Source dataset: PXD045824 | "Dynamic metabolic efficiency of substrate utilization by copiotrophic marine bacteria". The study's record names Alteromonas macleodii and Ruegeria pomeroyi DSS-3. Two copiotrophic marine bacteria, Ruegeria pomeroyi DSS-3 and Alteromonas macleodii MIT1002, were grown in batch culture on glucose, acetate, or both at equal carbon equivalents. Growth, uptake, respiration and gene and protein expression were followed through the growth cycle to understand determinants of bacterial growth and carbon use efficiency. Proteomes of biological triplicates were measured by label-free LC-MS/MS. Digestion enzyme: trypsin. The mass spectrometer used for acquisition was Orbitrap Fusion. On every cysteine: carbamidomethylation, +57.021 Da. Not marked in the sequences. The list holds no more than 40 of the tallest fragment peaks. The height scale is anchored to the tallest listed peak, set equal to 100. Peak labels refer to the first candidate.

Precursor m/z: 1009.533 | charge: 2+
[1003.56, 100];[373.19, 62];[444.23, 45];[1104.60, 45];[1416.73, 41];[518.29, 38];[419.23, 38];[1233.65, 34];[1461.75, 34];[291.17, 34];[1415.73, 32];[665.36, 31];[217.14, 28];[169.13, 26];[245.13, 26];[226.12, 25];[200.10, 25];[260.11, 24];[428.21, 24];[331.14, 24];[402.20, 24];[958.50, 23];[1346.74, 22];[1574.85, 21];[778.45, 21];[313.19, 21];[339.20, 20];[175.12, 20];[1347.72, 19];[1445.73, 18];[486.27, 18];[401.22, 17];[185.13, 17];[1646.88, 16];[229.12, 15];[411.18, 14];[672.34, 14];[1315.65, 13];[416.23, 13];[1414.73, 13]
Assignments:
- 291.17: y3+ +SGK
- 419.23: y4+ +Q
- 518.29: y5+ +V
- 665.36: y6+ +F
- 778.45: y7+ +L
- 1003.56: y9+ +PQ
- 1104.60: y10+ +T
- 1233.65: y11+ +E
- 1346.74: y12+ +L
- 1461.75: y13+ +D
- 1574.85: y14+ +L
- 245.13: b2+ +LM
- 373.19: b3+ +Q
- 444.23: b4+ +A
- 672.34: b6+ +LD
- 401.22: y4-H2O+
- 402.20: y4-NH3+
- 217.14: a2+
- 416.23: a4+
- 185.13: internal-AL
- 200.10: internal-QA
- 226.12: internal-PQ
- 229.12: internal-LD
- 260.11: internal-MQ
- 313.19: internal-QAL
- 331.14: internal-MQA
- 339.20: internal-PQL
- 428.21: internal-QALD
- 486.27: internal-PQLF
Shortlist:
- LMQALDLETPQLFVQSGK (99%)
Modified residues: none | Chemical formula: C90H148N22O28S | Theoretical neutral mass: 2017.0554 Da | Precursor neutral mass: 2017.051 Da | Order not fixed by the main ion series: L1-M2, P10-Q11, S16-K18